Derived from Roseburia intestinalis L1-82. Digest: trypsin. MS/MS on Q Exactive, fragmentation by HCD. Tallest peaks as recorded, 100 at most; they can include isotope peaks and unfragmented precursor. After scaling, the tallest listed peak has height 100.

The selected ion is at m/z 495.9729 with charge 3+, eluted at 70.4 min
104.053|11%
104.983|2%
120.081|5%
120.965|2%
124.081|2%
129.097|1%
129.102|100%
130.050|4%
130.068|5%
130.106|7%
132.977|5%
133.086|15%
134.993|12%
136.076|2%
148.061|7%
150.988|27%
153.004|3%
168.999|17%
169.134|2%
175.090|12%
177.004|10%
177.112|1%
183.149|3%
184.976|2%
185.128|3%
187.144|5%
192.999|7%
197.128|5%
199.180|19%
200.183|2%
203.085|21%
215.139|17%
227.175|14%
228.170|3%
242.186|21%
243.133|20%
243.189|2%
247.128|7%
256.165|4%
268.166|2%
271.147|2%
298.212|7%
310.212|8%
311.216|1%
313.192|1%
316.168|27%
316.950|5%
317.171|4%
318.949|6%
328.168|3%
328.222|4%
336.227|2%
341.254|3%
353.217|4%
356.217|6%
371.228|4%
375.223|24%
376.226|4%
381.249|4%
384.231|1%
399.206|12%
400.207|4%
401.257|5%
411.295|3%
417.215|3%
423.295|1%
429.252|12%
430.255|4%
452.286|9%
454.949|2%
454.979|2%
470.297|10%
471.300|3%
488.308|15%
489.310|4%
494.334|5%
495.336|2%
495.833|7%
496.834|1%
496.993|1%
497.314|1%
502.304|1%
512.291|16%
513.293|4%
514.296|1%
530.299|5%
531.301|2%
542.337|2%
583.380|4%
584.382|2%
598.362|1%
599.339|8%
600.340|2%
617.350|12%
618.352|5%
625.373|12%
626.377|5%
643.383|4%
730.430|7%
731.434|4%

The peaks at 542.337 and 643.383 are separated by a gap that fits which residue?
Gap of 101.046 observed, consistent with residue mass 101.048 for threonine (T).

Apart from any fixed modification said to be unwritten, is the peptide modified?
Modifications to report: none.

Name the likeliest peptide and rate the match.
MALILTLLEIKVE
Confidence in the match: 99%

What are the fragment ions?
104.053	imm M
130.050	y(1)-H2O
148.061	y(1)
175.090	a(2)
203.085	b(2)
247.128	y(2)
298.212	internal ALI
310.212	internal ILT-H2O
311.216	internal ILT-H2O iso1
316.168	b(3)
317.171	b(3) iso1
328.222	internal ILT
341.254	internal IKV
353.217	internal EIK-H2O
356.217	internal LLE
371.228	internal EIK
375.223	y(3)
376.226	y(3) iso1
401.257	a(4)
411.295	internal ALIL
429.252	b(4)
430.255	b(4) iso1
452.286	y(12)+++
470.297	y(4)-H2O
471.300	y(4)-H2O iso1
488.308	y(4)
489.310	y(4) iso1
542.337	b(5)
599.339	y(5)-H2O
600.340	y(5)-H2O iso1
617.350	y(5)
618.352	y(5) iso1
625.373	b(6)-H2O
626.377	b(6)-H2O iso1
643.383	b(6)
730.430	y(6)
731.434	y(6) iso1